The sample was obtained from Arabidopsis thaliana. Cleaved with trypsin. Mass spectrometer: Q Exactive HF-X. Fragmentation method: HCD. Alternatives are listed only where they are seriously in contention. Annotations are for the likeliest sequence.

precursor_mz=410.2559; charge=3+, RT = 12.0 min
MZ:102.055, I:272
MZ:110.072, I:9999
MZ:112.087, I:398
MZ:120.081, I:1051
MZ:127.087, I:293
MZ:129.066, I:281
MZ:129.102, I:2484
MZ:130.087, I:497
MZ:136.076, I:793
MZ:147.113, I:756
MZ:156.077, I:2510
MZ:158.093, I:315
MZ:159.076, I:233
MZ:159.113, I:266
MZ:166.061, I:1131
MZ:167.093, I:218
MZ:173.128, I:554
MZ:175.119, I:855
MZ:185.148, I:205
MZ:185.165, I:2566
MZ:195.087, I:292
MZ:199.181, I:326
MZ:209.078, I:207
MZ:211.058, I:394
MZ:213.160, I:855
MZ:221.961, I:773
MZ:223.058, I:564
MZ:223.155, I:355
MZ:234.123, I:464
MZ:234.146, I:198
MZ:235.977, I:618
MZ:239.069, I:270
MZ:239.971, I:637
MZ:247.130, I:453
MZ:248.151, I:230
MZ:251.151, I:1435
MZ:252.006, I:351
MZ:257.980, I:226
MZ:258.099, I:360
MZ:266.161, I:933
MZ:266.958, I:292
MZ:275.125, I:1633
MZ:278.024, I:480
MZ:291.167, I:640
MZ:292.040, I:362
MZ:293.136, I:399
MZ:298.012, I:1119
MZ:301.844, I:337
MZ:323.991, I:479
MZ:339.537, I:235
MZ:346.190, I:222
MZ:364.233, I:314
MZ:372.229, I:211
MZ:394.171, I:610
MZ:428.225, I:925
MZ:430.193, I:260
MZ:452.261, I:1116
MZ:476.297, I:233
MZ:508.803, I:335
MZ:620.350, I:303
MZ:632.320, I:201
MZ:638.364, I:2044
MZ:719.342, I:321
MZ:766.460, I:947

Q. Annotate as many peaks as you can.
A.
110.072	imm(H)
129.102	y1-18
130.087	y1-17
147.113	y1
167.093	internal HG-28
185.165	a2
195.087	internal HG
213.160	b2
223.155	internal IH-28
234.146	y2
251.151	internal IH
266.161	internal HK
291.167	y3
301.844	y8^3
339.537	y9^3
364.233	internal IIH
428.225	y4
452.261	y8^2
476.297	internal IHKP
508.803	y9^2
620.350	y6-18
638.364	y6
766.460	y7

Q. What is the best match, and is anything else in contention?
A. VIIHKPIHGSK (confidence 99%)